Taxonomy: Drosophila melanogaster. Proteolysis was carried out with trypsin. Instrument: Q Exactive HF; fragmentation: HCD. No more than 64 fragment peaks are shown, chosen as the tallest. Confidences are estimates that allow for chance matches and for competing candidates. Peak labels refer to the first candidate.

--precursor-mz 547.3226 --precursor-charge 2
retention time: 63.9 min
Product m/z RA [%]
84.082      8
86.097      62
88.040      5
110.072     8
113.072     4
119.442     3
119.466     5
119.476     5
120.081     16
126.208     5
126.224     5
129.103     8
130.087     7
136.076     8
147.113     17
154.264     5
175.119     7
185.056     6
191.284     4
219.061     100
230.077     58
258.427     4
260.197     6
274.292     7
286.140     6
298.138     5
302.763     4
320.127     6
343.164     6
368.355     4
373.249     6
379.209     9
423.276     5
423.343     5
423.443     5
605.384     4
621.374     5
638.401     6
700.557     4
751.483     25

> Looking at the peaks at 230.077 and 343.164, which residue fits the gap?
The residue mass of leucine or isoleucine (L/I) is 113.084, which matches the gap of 113.087.

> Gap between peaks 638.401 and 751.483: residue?
Observed difference: 113.082. Matching residue: leucine or isoleucine (L/I). Residue mass: 113.084.

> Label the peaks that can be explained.
- Imm-K-NH3, 84.082
- Imm-L/I, 86.097
- a1+, 88.040
- Imm-H, 110.072
- y1-H2O+, 129.103
- y1-NH3+, 130.087
- y1+, 147.113
- b2+, 230.077
- y2+, 260.197
- b3+, 343.164
- internal LQH, 379.209
- y5-NH3+, 621.374
- y5+, 638.401
- y6+, 751.483

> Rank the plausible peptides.
DNILQHLLK [high, 99%]

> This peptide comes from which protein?
Microtubule-associated protein futsch (futsch, Q9W596), residues 133 to 141; number of other genes with the same peptide: 1.